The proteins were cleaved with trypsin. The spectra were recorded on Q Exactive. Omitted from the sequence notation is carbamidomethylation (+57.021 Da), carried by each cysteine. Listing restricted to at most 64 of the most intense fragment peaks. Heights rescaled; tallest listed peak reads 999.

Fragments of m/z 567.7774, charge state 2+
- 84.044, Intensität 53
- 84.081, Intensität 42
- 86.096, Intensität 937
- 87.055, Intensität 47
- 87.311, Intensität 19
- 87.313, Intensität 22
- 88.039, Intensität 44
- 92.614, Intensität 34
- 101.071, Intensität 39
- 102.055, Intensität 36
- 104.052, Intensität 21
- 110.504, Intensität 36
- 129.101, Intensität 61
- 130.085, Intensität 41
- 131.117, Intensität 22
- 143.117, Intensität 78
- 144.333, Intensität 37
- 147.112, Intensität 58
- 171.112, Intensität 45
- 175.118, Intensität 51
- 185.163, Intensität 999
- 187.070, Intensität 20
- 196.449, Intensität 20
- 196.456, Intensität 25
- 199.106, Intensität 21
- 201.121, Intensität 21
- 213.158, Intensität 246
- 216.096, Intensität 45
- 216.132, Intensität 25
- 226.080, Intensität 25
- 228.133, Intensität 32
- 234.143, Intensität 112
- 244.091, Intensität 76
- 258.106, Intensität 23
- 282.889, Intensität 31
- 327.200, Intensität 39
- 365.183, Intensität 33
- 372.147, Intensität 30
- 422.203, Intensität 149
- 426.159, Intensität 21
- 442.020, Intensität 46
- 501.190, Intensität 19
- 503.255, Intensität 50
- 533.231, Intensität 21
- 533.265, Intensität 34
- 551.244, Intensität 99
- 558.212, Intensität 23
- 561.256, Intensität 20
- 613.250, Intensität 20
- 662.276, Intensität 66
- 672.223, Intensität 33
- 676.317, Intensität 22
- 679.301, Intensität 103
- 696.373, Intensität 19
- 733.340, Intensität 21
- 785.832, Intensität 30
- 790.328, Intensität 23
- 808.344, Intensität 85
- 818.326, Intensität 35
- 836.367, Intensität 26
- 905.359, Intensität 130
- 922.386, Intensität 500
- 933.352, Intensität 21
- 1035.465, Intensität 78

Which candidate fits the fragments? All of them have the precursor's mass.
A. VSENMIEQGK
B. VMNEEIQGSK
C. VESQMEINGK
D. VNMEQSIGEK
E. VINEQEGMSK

Choose E, VINEQEGMSK. Number of matched b and y ions: 2 for A, 3 for B, 2 for C, 2 for D and 11 for E.

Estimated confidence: 99%
Interpreted peaks:
84.044: imm. E-H2O
84.081: imm. K-NH3
86.096: imm. L/I
87.055: imm. N
101.071: imm. Q
102.055: imm. E
104.052: imm. M
129.101: y1-H2O
130.085: y1-NH3
147.112: y1
185.163: a2
187.070: int(EG)
213.158: b2
216.096: int(NE-CO)
216.132: y2-H2O
226.080: int(NE-H2O)
228.133: int(IN)
234.143: y2
244.091: int(NE)
258.106: int(EQ)
327.200: b3
365.183: y3
372.147: int(NEQ)
422.203: y4
501.190: int(NEQE)
533.231: y5-H2O
551.244: y5
662.276: y6-NH3
679.301: y6
790.328: y7-H2O
808.344: y7
905.359: y8-NH3
922.386: y8
1035.465: y9